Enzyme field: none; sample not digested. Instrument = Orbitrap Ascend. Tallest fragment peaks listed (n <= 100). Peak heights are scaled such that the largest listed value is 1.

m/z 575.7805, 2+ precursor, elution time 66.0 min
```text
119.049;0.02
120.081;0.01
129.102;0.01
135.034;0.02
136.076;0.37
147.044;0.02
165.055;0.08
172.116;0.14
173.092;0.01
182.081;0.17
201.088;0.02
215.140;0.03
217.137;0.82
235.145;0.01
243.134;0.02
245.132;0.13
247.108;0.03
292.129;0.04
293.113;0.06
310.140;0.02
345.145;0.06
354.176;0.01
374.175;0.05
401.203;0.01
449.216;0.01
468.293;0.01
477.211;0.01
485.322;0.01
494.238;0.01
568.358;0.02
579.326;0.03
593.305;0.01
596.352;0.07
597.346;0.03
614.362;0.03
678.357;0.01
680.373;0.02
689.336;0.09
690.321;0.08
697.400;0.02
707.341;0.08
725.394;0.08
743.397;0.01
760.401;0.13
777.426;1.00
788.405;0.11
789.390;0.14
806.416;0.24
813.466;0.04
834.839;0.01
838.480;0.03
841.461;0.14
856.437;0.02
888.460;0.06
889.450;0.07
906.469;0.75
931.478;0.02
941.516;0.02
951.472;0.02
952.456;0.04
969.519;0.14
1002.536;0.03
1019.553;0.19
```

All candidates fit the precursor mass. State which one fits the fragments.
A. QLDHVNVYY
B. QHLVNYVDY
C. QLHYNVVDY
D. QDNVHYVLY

A, which is QLDHVNVYY.

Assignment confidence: almost certain, 99%
Annotated peaks:
Y immonium: 136.08
y1: 182.08
y2: 345.15
b6++: 354.18
b4-NH3: 477.21
b4: 494.24
b5: 593.31
b6-H2O: 689.34
b6-NH3: 690.32
b6: 707.34
b7-H2O: 788.41
b7-NH3: 789.39
b7: 806.42
b8-H2O: 951.47
b8-NH3: 952.46
Probable second peptide in the scan: MIEPRTLQY, 2+, precursor 575.80. Ions: b2 245.13, y2 310.14, b3 374.18, y5 680.37, y6 777.43, b7 841.46, y7 906.47, b8 969.52, y8 1019.55